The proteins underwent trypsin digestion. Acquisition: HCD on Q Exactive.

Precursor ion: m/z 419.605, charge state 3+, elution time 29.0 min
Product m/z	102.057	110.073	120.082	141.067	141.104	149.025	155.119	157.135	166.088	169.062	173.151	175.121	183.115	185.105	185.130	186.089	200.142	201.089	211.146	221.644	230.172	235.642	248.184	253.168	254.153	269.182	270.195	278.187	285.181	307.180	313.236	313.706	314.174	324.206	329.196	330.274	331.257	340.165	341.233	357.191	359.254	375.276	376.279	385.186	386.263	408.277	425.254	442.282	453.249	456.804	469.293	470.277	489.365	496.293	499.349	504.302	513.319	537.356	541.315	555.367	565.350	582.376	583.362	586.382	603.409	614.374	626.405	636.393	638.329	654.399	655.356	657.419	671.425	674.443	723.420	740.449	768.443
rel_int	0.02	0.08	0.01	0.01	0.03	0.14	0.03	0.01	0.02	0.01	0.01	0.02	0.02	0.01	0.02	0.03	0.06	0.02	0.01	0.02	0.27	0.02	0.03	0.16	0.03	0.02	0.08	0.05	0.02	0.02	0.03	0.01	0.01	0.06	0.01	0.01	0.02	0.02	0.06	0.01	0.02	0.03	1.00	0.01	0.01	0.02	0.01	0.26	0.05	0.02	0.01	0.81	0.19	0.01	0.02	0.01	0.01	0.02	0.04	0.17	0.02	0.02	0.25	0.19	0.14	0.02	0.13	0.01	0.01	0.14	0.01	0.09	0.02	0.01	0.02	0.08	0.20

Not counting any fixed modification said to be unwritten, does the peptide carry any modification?
Yes, it bears a TMT 6/10/11-plex tag on K9.

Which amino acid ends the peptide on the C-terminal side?
Lysine, written K.

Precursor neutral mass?
1255.793 Da, where the mass equals 3 times (m/z − 1.00728).

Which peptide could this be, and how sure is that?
{"LRAEIANIK(tmt)": "99%"}

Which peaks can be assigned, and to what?
y1 376.279
y2 489.365
y3 603.409
y4 674.443
b2 270.195
b3 341.233
b4 470.277
b4(2+) 235.642
b5 583.362
b6 654.399
b7 768.443
y1-NH3 359.254
y3-NH3 586.382
y4-NH3 657.419
b2-NH3 253.168
b3-NH3 324.206
b4-NH3 453.249
b5-H2O 565.350
b6-H2O 636.393
a3 313.236
a4 442.282
a5 555.367
a6 626.405
a7 740.449
internal IA-CO 157.135
internal IA 185.130
internal AN 186.089
internal AE 201.089
internal AEI 314.174
internal RAE 357.191
imm(E) 102.057
intact tag 230.172